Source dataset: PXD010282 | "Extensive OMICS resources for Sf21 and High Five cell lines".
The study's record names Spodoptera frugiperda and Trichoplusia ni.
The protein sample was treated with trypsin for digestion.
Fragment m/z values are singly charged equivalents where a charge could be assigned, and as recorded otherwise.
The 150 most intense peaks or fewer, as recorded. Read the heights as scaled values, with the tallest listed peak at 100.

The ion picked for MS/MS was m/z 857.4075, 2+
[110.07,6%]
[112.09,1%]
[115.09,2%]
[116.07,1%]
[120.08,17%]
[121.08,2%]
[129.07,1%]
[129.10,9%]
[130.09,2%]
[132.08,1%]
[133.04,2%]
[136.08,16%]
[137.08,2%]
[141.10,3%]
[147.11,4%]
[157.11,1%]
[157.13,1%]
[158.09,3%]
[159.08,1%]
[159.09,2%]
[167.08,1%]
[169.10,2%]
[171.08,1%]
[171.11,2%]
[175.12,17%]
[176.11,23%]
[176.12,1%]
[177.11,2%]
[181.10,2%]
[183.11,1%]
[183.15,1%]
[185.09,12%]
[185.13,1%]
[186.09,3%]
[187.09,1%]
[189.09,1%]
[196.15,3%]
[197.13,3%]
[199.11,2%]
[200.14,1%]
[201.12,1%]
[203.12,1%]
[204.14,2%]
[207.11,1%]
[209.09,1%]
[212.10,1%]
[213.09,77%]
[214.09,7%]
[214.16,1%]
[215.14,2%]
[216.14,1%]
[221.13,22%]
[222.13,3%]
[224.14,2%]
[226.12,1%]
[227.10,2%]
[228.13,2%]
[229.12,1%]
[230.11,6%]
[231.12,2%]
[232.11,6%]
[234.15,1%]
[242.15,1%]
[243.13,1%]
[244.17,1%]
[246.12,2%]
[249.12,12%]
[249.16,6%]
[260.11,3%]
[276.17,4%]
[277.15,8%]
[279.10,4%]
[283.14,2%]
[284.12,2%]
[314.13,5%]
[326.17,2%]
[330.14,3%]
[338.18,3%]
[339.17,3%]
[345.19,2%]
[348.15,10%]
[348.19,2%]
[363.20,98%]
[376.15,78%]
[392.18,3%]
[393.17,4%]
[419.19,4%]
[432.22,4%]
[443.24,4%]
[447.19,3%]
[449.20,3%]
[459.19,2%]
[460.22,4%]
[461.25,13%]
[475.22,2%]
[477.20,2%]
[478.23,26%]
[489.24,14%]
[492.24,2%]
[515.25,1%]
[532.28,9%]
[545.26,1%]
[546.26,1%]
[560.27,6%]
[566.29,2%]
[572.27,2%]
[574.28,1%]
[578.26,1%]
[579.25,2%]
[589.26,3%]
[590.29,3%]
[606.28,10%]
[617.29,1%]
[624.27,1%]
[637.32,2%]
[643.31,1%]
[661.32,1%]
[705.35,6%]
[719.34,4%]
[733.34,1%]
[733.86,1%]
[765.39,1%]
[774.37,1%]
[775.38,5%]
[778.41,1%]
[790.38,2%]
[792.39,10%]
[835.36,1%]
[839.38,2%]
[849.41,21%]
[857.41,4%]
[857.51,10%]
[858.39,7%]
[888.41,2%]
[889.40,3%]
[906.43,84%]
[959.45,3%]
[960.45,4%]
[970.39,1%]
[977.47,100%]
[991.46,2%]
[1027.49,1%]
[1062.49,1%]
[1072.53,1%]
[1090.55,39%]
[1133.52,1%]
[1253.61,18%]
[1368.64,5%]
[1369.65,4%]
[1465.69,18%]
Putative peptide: FTPDYLAGGSVQN(+0.98)STR
Match probability: 99%
Close rivals: none found
PTMs: deamidation on N13; Elemental formula: C74H112N20O27; Error: -0.1 ppm; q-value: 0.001; Measured neutral mass: 1712.800 Da; Stretches of unproven order: F1-T2
Assigned peaks: 112.09: imm R-NH3, 120.08: imm F, 121.08: imm F 13C, 129.07: internal AG, 136.08: imm Y, 137.08: imm Y 13C, 157.11: y1-H2O, 157.13: internal LA-CO, 158.09: y1-NH3, 171.08: internal ST-H2O, 171.11: internal TP-CO, 175.12: y1, 176.12: y1 13C, 181.10: internal TP-H2O, 185.09: internal PD-CO, 185.13: internal LA, 189.09: internal ST, 199.11: internal TP, 200.14: internal VQ-CO, 213.09: internal PD, 214.09: internal PD 13C, 221.13: a2, 222.13: a2 13C, 228.13: internal VQ, 242.15: internal LAG, 249.12: b2, 249.16: internal YL-CO, 276.17: y2, 277.15: internal YL, 279.10: internal DY, 314.13: internal TPD, 345.19: y3-H2O, 348.19: internal YLA, 363.20: y3, 376.15: internal PDY, 392.18: internal DYL, 460.22: y4-H2O, 477.20: internal TPDY, 478.23: y4, 489.24: y10 2+, 560.27: internal PDYLA, 589.26: y5-NH3, 606.28: y5, 617.29: internal PDYLAG, 624.27: b5, 705.35: y6, 719.34: b6-H2O, 774.37: y7-H2O, 790.38: b7-H2O, 792.39: y7, 849.41: y8, 857.41: prec 2+, 888.41: y9-H2O, 889.40: y9-NH3, 906.43: y9, 959.45: y10-H2O, 977.47: y10, 991.46: b10-H2O, 1090.55: y11, 1253.61: y12, 1368.64: y13, 1369.65: y13 13C, 1465.69: y14